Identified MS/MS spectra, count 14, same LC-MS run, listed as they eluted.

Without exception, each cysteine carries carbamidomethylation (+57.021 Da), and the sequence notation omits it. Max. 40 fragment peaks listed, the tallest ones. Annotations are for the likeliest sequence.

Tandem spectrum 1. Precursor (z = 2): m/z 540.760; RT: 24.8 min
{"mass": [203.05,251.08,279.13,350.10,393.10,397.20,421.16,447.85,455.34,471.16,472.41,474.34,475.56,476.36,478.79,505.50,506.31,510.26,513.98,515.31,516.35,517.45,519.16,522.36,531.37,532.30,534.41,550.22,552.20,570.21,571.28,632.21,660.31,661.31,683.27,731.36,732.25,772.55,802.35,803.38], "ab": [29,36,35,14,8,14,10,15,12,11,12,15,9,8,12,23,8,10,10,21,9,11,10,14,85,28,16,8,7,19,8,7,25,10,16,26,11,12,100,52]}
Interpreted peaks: 474.34 -> y4; 531.37 -> y5; 660.31 -> y6; 731.36 -> y7; 802.35 -> y8; 279.13 -> b2; 350.10 -> b3; 421.16 -> b4; 550.22 -> b5; 251.08 -> a2; 532.30 -> y5 isotope; 661.31 -> y6 isotope; 732.25 -> y7 isotope; 803.38 -> y8 isotope
Candidate sequences: {"FMAAEGGIER": "99%"}
Monoisotopic mass: 1079.5070 Da
Explained intensity: 58%

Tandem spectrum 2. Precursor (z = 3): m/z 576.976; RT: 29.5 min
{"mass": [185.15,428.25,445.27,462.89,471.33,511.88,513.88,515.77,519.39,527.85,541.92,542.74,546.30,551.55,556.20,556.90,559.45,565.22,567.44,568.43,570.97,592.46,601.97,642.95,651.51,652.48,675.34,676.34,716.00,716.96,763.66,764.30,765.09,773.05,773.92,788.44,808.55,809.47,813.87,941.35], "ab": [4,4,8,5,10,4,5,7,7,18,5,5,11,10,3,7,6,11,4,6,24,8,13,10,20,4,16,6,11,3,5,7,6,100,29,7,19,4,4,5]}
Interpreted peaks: 445.27 -> y5; 546.30 -> y6; 675.34 -> y7; 788.44 -> y8; 601.97 -> y11^2+; 651.51 -> y12^2+; 716.00 -> y13^2+; 773.05 -> y14^2+; 808.55 -> y15^2+; 185.15 -> b2; 941.35 -> b8; 471.33 -> b8^2+; 527.85 -> b9^2+; 592.46 -> b10^2+; 642.95 -> b11^2+; 570.97 -> parent-H2O^3+; 676.34 -> y7 isotope
Candidate sequences: {"LANEVREEIETGLAGK": "99%"}
Monoisotopic mass: 1727.9054 Da
Explained intensity: 66%

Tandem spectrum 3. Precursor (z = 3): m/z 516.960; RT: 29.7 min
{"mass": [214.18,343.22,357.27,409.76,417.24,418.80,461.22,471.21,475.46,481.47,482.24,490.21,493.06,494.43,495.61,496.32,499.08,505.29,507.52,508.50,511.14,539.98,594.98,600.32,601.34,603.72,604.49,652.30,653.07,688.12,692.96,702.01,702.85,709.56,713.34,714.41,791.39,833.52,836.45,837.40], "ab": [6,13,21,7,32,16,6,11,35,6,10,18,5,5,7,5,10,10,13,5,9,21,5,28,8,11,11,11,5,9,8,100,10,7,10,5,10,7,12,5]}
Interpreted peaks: 343.22 -> y3; 471.21 -> y4; 600.32 -> y5; 713.34 -> y6; 357.27 -> y6^2+; 836.45 -> b7; 418.80 -> b7^2+; 475.46 -> b8^2+; 539.98 -> b9^2+; 603.72 -> b10^2+; 652.30 -> b11^2+; 702.01 -> b12^2+; 709.56 -> y12-H2O^2+; 409.76 -> b7-H2O^2+; 594.98 -> b10-H2O^2+; 692.96 -> b12-H2O^2+; 511.14 -> parent-H2O^3+; 601.34 -> y5 isotope; 714.41 -> y6 isotope; 837.40 -> b7 isotope
Candidate sequences: {"LHLLTEELEQPVK": "99%"}
Monoisotopic mass: 1547.8559 Da
Explained intensity: 64%

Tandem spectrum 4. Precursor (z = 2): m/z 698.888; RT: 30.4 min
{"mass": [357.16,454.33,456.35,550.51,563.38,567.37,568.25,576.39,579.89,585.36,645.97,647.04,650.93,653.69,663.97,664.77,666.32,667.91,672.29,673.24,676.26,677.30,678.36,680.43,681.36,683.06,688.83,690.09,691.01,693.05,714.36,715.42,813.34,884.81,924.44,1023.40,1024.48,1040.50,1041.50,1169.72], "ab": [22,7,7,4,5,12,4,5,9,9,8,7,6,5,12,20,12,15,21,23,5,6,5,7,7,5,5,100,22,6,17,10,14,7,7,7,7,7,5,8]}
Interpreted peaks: 357.16 -> y3; 456.35 -> y4; 585.36 -> y5; 714.36 -> y6; 813.34 -> y7; 1169.72 -> y10; 1040.50 -> b9; 454.33 -> b4-NH3; 666.32 -> b6-NH3; 924.44 -> b8-NH3; 1023.40 -> b9-NH3; 567.37 -> b5-NH3 or y5-H2O; 690.09 -> parent-H2O^2+; 715.42 -> y6 isotope; 1041.50 -> b9 isotope
Candidate sequences: {"QVDQLVEEVPLK": "99%"}
Monoisotopic mass: 1395.7609 Da
Explained intensity: 52%

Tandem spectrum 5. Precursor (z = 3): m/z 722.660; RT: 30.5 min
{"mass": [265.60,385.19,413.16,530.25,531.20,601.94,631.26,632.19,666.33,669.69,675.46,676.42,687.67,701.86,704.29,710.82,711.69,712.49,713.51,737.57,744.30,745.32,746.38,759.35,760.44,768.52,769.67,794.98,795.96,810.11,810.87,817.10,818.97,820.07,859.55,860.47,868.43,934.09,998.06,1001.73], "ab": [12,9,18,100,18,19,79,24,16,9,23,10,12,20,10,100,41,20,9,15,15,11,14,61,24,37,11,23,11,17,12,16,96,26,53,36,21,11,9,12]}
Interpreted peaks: 530.25 -> y4; 265.60 -> y4^2+; 631.26 -> y5; 744.30 -> y6; 601.94 -> y10^2+; 675.46 -> y11^2+; 710.82 -> y12^2+; 868.43 -> y15^2+; 768.52 -> b14^2+; 818.97 -> b15^2+; 794.98 -> y14-H2O^2+; 413.16 -> b4-H2O; 759.35 -> b14-H2O^2+; 810.11 -> b15-H2O^2+; 746.38 -> y13^2+ or b7; 531.20 -> y4 isotope; 632.19 -> y5 isotope
Candidate sequences: {"EMAVEDAAFNENTLTPEER": "90%"}
Monoisotopic mass: 2164.9583 Da
Explained intensity: 63%

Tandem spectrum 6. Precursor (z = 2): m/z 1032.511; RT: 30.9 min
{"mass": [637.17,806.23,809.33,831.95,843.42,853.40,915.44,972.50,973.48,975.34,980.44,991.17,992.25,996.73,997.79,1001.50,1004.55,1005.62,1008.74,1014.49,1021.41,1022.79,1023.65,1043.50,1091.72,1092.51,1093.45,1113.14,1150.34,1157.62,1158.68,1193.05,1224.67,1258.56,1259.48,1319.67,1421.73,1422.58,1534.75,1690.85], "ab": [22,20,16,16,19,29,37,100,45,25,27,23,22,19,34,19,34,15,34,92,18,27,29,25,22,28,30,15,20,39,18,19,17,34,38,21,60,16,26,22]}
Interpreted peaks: 915.44 -> y9; 972.50 -> y10; 1043.50 -> y11; 1157.62 -> y12; 1258.56 -> y13; 1421.73 -> y14; 1534.75 -> y15; 806.23 -> b7; 1021.41 -> b9; 1092.51 -> b10; 1023.65 -> parent-H2O^2+; 973.48 -> y10 isotope; 1158.68 -> y12 isotope; 1422.58 -> y14 isotope
Candidate sequences: {"EADDVLYTNAGPEIAVASTK": "90%"}
Monoisotopic mass: 2063.0059 Da
Explained intensity: 42%

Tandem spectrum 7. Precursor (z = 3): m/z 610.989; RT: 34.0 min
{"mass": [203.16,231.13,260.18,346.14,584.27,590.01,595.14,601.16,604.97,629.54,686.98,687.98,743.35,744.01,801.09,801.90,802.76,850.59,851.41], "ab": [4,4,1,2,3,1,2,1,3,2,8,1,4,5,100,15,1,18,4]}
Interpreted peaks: 260.18 -> y2; 686.98 -> y12^2+; 743.35 -> y13^2+; 801.09 -> y14^2+; 850.59 -> y15^2+; 231.13 -> b2; 346.14 -> b3; 584.27 -> b11-H2O^2+; 203.16 -> a2; 604.97 -> parent-H2O^3+
Candidate sequences: {"MVDLDQEAAVLKEELK": "90%"}
Monoisotopic mass: 1829.9445 Da
Explained intensity: 81%

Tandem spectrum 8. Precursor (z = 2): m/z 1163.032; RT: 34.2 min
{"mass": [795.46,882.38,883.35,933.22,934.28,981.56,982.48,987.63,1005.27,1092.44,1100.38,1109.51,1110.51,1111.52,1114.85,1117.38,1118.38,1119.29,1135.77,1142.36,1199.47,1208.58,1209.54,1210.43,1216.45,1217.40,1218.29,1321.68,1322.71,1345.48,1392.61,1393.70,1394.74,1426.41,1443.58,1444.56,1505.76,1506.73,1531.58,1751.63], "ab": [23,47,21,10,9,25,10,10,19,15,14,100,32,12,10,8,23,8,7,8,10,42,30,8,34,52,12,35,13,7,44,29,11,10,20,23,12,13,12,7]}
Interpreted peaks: 795.46 -> y7; 882.38 -> y8; 981.56 -> y9; 1109.51 -> y10; 1208.58 -> y11; 1321.68 -> y12; 1392.61 -> y13; 1505.76 -> y14; 933.22 -> b8; 1117.38 -> b10; 1216.45 -> b11; 1443.58 -> b13; 1092.44 -> y10-NH3; 1100.38 -> b10-NH3; 1199.47 -> b11-NH3; 883.35 -> y8 isotope; 982.48 -> y9 isotope; 1110.51 -> y10 isotope; 1209.54 -> y11 isotope; 1322.71 -> y12 isotope; 1393.70 -> y13 isotope; 1506.73 -> y14 isotope
Candidate sequences: {"DNCEDGEIALVQVSGYDAEIK": "90%"}
Monoisotopic mass: 2324.0478 Da
Explained intensity: 70%

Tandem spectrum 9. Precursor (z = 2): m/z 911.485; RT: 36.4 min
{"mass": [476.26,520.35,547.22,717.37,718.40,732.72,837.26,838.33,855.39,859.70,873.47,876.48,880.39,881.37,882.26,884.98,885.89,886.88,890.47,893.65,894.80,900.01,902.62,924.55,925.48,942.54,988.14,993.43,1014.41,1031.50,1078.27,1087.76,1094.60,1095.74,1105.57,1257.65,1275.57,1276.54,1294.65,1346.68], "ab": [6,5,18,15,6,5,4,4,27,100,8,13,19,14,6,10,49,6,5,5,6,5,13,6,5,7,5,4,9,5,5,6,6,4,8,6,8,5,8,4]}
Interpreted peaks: 476.26 -> y4; 547.22 -> y5; 717.37 -> y7; 880.39 -> y8; 993.43 -> y9; 1094.60 -> y10; 942.54 -> b9; 1105.57 -> b10; 1275.57 -> b12; 1346.68 -> b13; 924.55 -> b9-H2O; 1257.65 -> b12-H2O; 902.62 -> parent-H2O^2+; 718.40 -> y7 isotope; 1095.74 -> y10 isotope; 1276.54 -> b12 isotope
Candidate sequences: {"VVEGTLETIYGIATEAR": "90%"}
Monoisotopic mass: 1820.9520 Da
Explained intensity: 30%

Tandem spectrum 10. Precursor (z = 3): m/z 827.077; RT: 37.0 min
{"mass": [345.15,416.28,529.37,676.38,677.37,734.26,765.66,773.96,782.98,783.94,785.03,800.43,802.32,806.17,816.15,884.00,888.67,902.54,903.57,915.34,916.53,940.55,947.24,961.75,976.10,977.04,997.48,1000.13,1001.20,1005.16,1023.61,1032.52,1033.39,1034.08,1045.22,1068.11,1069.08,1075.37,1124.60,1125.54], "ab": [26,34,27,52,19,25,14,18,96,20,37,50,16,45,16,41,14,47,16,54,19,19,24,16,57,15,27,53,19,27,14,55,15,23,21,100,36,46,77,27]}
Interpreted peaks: 345.15 -> y3; 416.28 -> y4; 529.37 -> y5; 676.38 -> y6; 782.98 -> y14^2+; 947.24 -> y18^2+; 915.34 -> b9; 902.54 -> b17^2+; 976.10 -> b18^2+; 1032.52 -> b19^2+; 1068.11 -> b20^2+; 1124.60 -> b21^2+; 773.96 -> y14-H2O^2+; 1023.61 -> b19-H2O^2+; 677.37 -> y6 isotope; 916.53 -> b9 isotope
Candidate sequences: {"LENTETGAVSQLDCDGLFIAIGR": "90%"}
Monoisotopic mass: 2478.2061 Da
Explained intensity: 53%

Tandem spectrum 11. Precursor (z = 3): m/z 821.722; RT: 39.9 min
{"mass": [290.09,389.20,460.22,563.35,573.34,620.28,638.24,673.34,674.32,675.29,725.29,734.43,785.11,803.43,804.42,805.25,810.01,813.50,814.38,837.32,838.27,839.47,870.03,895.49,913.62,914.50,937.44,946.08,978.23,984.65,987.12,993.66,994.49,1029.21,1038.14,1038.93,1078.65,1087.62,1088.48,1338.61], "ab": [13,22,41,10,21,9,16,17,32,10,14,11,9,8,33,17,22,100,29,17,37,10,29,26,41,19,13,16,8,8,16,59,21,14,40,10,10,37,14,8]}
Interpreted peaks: 290.09 -> y2; 389.20 -> y3; 460.22 -> y4; 573.34 -> y5; 674.32 -> y6; 837.32 -> y7; 563.35 -> y9^2+; 734.43 -> y12^2+; 785.11 -> y13^2+; 813.50 -> y14^2+; 870.03 -> y15^2+; 913.62 -> y16^2+; 987.12 -> y17^2+; 638.24 -> b5; 725.29 -> b6; 838.27 -> b7; 1338.61 -> b12; 946.08 -> b16^2+; 1038.14 -> b18^2+; 1087.62 -> b19^2+; 804.42 -> y14-H2O^2+; 993.66 -> b17-H2O^2+; 1029.21 -> b18-H2O^2+; 1078.65 -> b19-H2O^2+; 620.28 -> b5-H2O or y10^2+; 895.49 -> b8 or b15^2+; 675.29 -> y6 isotope; 839.47 -> b7 isotope
Candidate sequences: {"EVDFFSIGTNDLCQYTLAVDR": "99%"}
Monoisotopic mass: 2462.1424 Da
Explained intensity: 79%

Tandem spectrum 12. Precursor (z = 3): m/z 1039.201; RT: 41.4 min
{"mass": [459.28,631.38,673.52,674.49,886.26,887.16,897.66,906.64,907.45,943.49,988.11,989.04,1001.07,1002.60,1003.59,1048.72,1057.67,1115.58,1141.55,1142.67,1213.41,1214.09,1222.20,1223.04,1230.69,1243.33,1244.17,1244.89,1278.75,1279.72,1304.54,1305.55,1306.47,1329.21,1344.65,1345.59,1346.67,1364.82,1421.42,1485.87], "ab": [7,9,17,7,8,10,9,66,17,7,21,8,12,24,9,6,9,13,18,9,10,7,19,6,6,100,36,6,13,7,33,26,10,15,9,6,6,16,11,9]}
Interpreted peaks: 459.28 -> y4; 673.52 -> y6; 1002.60 -> y9; 1115.58 -> y10; 1230.69 -> y11; 1344.65 -> y12; 906.64 -> y16^2+; 988.11 -> y17^2+; 1141.55 -> b10; 1304.54 -> b11; 886.26 -> b15^2+; 943.49 -> b16^2+; 1001.07 -> b17^2+; 1057.67 -> b18^2+; 1222.20 -> b21^2+; 1278.75 -> b22^2+; 1329.21 -> b23^2+; 1364.82 -> b24^2+; 1421.42 -> b25^2+; 897.66 -> y16-H2O^2+; 1048.72 -> b18-H2O^2+; 674.49 -> y6 isotope; 1003.59 -> y9 isotope; 1142.67 -> b10 isotope; 1305.55 -> b11 isotope; 1345.59 -> y12 isotope
Candidate sequences: {"TEVVEHFGELYPEQLNDIDTILTALQK": "99%"}
Monoisotopic mass: 3114.5761 Da
Explained intensity: 62%

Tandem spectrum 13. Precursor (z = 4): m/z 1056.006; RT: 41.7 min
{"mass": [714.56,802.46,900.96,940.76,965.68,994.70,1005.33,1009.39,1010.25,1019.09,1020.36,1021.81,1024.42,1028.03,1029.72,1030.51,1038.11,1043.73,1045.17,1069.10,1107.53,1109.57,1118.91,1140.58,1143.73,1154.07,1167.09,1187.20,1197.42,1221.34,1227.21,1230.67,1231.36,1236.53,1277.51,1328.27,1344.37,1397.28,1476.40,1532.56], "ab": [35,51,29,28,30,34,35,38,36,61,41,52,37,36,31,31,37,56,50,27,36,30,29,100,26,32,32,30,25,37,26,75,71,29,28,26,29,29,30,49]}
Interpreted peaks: 802.46 -> y7; 1029.72 -> y9; 714.56 -> y12^2+; 900.96 -> y15^2+; 965.68 -> y16^2+; 1107.53 -> y19^2+; 1221.34 -> y21^2+; 1277.51 -> y22^2+; 1328.27 -> y23^2+; 1005.33 -> b19^2+; 1532.56 -> b28^2+
Candidate sequences: {"SLSTEFESNADGQEATLLDLIGEEDERIENIGNVEDLR": "90%"}
Monoisotopic mass: 4219.9881 Da
Explained intensity: 25%

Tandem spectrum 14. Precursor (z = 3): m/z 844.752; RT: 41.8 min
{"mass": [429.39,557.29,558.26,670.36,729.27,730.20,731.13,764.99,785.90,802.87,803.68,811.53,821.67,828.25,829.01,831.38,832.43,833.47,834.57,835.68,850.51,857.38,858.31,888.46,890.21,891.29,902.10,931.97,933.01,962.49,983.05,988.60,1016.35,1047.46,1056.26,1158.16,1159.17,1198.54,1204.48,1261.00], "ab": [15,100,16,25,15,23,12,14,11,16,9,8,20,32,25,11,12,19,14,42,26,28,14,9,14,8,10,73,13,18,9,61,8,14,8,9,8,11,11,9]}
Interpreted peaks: 557.29 -> y5; 670.36 -> y6; 833.47 -> y7; 962.49 -> y8; 902.10 -> y15^2+; 1016.35 -> y17^2+; 730.20 -> b6; 729.27 -> b12^2+; 785.90 -> b13^2+; 850.51 -> b14^2+; 931.97 -> b15^2+; 988.60 -> b16^2+; 1158.16 -> b19^2+; 558.26 -> y5 isotope; 731.13 -> b6 isotope
Candidate sequences: {"ICEVLDCPIDELLEYLPNQAK": "90%"}
Monoisotopic mass: 2531.2288 Da
Explained intensity: 53%

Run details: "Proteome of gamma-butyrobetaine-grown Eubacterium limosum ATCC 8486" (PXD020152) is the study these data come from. Sample organism: Eubacterium limosum. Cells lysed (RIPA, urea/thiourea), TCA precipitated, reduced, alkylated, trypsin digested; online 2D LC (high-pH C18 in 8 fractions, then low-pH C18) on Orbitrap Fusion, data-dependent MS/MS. The protease here was trypsin. Note that the instrument was Orbitrap Fusion. Fragments were measured at unit resolution, so match them within 0.5 m/z.